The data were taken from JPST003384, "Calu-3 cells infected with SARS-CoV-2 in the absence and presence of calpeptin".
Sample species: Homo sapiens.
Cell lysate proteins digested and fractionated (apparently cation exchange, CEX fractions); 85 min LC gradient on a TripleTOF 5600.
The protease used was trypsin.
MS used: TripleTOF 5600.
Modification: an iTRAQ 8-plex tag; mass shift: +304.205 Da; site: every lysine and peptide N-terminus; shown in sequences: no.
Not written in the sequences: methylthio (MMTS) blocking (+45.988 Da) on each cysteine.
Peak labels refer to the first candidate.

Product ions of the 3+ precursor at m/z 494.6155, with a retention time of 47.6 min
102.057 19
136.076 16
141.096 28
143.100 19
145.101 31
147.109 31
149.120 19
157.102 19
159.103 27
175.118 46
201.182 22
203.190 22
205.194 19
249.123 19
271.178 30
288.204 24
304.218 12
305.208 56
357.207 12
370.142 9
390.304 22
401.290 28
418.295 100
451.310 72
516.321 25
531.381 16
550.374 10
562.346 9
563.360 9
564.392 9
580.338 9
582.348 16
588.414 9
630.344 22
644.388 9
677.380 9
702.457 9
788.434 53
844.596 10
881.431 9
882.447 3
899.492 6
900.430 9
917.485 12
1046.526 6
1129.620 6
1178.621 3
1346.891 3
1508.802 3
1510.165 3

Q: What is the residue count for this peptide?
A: Its length is 10 residues.

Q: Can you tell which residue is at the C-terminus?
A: Arginine, symbol R.

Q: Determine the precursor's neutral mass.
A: Take the m/z, subtract 1.00728, multiply what remains by 3, and you get 1480.825 Da.

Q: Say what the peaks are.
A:
- imm(E), 102.057
- y1, 175.118
- y2-NH3, 271.178
- y2, 288.204
- y6-H2O++, 357.207
- a1, 390.304
- y3, 401.290
- b1, 418.295
- y4, 516.321
- y5, 630.344
- y7, 788.434
- y8-NH3, 900.430
- y8, 917.485
- y9-H2O, 1046.526

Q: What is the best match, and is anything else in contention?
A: IFEGTNDILR
Match confidence: high, 99%

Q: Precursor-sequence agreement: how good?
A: The error is +3.7 ppm relative to the theoretical m/z of 494.6137.

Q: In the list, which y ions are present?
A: y1, y2, y3, y4, y5, y7 and y8.